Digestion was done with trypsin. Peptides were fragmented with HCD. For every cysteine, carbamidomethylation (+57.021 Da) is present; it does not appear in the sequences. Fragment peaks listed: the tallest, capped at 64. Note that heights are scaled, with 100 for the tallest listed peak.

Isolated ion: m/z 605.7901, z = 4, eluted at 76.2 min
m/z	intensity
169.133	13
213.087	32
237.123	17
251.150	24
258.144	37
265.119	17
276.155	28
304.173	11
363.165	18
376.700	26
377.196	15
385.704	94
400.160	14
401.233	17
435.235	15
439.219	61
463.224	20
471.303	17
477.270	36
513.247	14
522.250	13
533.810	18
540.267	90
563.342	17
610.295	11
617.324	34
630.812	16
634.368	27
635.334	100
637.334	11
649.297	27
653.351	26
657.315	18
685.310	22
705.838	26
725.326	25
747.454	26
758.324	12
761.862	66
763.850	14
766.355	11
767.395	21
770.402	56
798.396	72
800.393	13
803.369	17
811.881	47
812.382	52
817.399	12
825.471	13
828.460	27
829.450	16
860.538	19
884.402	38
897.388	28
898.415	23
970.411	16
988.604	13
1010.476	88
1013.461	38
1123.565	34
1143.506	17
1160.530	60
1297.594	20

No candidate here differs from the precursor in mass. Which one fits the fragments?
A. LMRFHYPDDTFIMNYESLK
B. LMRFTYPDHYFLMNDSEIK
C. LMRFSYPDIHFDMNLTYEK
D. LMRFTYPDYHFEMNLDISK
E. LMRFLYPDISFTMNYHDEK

C, sequence LMRFSYPDIHFDMNLTYEK.

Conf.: 99%
Peak identities: 635.334 [b5]; 540.267 [y4]; 1010.476 [b8]; 798.396 [b6]; 761.862 [b12^2+]; 439.219 [y3]; 1160.530 [y9]; 770.402 [a6]; 812.382 [y13^2+ 13C]; 811.881 [y13^2+]; 1013.461 [y8]; 884.402 [b14^2+]; 258.144 [y2-H2O]; 617.324 [b5-H2O]; 1123.565 [b9]; 213.087 [internal PD]; 276.155 [y2]; 649.297 [y10^2+]; 705.838 [y11^2+]; 653.351 [y5]; 725.326 [internal PDIHFD]; 251.150 [internal IH]; 767.395 [y6]; 1297.594 [y10]; 1143.506 [y9-NH3]; 237.123 [internal TY-CO]; 265.119 [internal TY]; 803.369 [y13-NH3^2+]; 401.233 [b3]; 630.812 [b10^2+]; 513.247 [internal DIHF]; 400.160 [internal HFD]; 522.250 [y4-H2O]; 610.295 [internal PDIHF]